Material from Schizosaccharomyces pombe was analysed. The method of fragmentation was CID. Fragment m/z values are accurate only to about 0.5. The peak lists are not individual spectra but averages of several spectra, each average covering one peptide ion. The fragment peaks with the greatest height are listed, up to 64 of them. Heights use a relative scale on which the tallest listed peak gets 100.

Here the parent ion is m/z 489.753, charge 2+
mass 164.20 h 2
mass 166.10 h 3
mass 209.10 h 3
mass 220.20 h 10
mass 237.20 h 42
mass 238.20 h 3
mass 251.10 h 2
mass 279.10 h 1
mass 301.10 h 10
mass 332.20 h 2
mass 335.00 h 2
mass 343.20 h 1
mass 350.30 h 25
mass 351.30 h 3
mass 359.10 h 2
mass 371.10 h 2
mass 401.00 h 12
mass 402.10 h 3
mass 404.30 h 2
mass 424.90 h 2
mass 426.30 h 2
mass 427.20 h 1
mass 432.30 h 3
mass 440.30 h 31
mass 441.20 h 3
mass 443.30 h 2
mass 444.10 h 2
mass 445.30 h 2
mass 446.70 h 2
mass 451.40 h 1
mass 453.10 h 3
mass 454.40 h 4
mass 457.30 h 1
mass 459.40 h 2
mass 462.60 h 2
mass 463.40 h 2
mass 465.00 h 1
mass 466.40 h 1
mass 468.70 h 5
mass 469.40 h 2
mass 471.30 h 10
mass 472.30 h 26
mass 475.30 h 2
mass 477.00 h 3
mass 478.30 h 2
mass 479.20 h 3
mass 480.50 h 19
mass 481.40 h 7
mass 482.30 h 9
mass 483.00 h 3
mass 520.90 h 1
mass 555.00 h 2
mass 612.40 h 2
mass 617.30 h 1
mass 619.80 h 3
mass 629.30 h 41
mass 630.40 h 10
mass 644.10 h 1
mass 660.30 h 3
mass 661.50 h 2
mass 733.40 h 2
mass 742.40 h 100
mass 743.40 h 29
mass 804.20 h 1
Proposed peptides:
* VHLFFC[+57.0215]R (almost certain, 99%)
Modified residues: carbamidomethylation on C6
Molecular formula: C46H67N13O9S
Intensity explained: 62%
Taxon: Schizosaccharomyces pombe
Stretches of unproven order: F5-R7
Peak assignments:
ion	m/z
a(2)	209.10
b(2)-17	220.20
b(2)	237.20
b(3)-18	332.20
b(3)	350.30
b(3) iso1	351.30
y(6)^2	440.30
y(3)	482.30
y(4)	629.30
y(4) iso1	630.40
y(5)	742.40
y(5) iso1	743.40